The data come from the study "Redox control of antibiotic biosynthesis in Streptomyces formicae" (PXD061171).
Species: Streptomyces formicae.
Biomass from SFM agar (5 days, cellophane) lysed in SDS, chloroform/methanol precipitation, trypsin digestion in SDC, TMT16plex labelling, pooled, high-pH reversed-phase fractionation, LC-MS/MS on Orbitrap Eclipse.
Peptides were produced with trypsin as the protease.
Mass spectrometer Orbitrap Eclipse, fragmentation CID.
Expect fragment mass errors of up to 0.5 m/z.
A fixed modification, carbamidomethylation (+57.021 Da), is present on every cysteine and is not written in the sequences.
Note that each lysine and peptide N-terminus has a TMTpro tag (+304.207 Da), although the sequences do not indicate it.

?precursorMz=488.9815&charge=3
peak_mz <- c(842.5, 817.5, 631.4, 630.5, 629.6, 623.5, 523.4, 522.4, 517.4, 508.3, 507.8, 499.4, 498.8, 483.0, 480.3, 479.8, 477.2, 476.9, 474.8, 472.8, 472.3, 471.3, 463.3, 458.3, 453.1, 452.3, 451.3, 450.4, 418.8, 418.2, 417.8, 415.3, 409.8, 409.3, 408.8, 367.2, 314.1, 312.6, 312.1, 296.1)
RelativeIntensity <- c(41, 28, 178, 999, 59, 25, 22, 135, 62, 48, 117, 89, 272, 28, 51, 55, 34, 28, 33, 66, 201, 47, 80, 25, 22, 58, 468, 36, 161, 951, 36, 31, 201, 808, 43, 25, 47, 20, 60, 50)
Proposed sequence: LVIPDTAK
Confidence: firm, 99%
Modifications: only the fixed ones; Formula: C55[13C]14H119N11[15N]4O18; Error: +1.2 ppm; Matched intensity: 77%; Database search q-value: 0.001; Organism: Streptomyces formicae; Observed mass: 1463.923 Da; Residues whose order the peaks leave open: L1-V2, P4-D5
Ions assigned:
409.3: y5-H2O(2+)
418.2: y5(2+) or b1
451.3: y1
452.3: y1 M+1
472.3: b6(2+)
474.8: y6(2+)
498.8: b7-H2O(2+)
507.8: b7(2+)
517.4: b2
522.4: y2
523.4: y2 M+1
623.5: y3
630.5: b3
631.4: b3 M+1
817.5: y5-H2O
842.5: b5